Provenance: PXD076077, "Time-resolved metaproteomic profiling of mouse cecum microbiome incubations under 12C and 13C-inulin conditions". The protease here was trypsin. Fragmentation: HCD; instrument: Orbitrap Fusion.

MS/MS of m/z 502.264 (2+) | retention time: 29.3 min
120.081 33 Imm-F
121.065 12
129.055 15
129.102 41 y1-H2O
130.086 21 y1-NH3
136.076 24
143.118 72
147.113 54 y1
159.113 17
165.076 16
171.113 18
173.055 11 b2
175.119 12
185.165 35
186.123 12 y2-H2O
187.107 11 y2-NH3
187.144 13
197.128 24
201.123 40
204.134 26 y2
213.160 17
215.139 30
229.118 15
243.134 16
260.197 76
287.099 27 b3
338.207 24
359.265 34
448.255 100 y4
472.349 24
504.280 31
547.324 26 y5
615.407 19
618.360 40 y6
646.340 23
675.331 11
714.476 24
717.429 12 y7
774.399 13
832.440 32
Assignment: DGNVAVPFGK
Confidence: 99%
Alternatives: none found
Chemical formula: C45H70N12O14
Calculated mass: 1002.5134 Da
Share of listed intensity explained: 38%
Stretches of unproven order: D1-G2, P7-F8